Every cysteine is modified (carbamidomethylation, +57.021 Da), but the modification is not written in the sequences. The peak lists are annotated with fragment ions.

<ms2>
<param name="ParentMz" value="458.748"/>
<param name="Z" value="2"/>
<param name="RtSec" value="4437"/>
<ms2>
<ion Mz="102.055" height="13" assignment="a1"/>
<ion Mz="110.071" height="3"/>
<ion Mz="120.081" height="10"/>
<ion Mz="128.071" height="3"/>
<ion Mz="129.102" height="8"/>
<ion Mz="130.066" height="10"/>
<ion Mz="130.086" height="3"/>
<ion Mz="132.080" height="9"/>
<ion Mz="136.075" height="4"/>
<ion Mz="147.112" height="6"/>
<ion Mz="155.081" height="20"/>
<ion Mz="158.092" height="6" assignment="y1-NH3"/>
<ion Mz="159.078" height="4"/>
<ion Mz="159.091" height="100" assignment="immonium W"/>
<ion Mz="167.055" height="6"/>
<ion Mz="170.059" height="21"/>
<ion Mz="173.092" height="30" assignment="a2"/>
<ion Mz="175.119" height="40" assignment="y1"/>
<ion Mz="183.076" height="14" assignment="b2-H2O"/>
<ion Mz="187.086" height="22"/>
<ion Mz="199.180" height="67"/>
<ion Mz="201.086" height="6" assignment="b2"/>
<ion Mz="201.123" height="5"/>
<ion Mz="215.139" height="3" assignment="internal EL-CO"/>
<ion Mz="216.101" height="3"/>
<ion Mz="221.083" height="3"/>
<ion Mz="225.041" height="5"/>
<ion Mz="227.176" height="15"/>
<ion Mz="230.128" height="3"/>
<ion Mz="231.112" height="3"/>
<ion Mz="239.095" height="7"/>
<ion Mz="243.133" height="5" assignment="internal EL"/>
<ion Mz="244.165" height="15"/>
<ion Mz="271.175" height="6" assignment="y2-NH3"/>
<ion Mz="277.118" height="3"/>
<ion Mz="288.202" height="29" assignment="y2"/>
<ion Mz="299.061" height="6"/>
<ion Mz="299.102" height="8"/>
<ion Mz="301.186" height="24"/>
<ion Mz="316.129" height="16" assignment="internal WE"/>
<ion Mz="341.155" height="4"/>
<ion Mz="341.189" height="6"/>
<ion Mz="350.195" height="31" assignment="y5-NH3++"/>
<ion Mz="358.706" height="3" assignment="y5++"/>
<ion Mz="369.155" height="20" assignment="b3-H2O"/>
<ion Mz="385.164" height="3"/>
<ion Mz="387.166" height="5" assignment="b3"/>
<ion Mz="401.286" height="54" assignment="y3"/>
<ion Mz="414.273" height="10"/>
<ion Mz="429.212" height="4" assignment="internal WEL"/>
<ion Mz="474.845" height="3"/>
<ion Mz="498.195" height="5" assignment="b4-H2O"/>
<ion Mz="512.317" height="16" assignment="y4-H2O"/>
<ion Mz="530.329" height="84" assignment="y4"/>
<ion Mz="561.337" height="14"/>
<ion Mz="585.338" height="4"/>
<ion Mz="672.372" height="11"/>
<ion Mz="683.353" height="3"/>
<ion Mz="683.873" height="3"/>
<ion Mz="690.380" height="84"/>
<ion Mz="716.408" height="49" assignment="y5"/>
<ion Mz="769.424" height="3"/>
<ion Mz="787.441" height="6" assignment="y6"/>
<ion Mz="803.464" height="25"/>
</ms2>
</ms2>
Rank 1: EAWELLR
Assignment confidence: 99%
PTMs: none
Elemental formula: C42H65N11O12
Calculated monoisotopic mass: 915.4814 Da
Explained intensity: 54%
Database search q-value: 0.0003
Measured neutral mass: 915.481 Da
Residues the ladder does not order: none
Probably mixed in: LIEFLGPK, charge 2, m/z 458.78; its peaks: 147.112 y1; 227.176 b2; 244.165 y2; 301.186 y3; 414.273 y4; 561.337 y5; 690.380 y6; 803.464 y7

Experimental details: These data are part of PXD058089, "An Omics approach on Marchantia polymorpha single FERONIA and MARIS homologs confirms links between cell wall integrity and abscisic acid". Organism of origin: Marchantia polymorpha. Experimental condition: run type: fraction series; material: thallus with rhizoids; pooled conditions: Tak-1, Tak-2, Mpfer-1, Mpmri-1; extract: strong cation exchange fractionation; fraction: SCX fraction 8. enzyme=trypsin. Which instrument and fragmentation? Q Exactive Plus and HCD.